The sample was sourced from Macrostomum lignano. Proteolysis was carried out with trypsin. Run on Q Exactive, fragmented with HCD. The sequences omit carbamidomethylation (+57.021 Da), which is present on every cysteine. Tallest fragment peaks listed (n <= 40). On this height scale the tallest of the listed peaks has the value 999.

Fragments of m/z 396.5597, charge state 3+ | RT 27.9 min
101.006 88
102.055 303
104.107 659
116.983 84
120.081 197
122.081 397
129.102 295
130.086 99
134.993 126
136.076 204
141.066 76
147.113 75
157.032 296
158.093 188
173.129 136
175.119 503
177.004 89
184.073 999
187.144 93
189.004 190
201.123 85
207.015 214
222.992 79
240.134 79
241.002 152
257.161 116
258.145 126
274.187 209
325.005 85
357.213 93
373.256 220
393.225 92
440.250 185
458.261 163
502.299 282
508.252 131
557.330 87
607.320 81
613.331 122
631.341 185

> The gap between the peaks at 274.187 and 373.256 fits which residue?
gap=99.069; residue=valine (V); residue mass=99.068

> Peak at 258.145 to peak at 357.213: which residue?
Subtraction gives 99.068, which matches the residue mass of valine (V) (99.068).

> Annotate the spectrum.
y1 175.119
y2 274.187
y3 373.256
y4 502.299
y5 631.341
b2 258.145
b3 357.213
b4 458.261
b5 557.330
y1-NH3 158.093
y2-NH3 257.161
y5-H2O 613.331
b2-H2O 240.134
b4-H2O 440.250
Imm-E 102.055

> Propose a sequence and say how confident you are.
KEVTVEEVVR (0.99)

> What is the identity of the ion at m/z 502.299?
Identity of m/z 502.299: y4 - the last 4 residues (EVVR), charge 1+.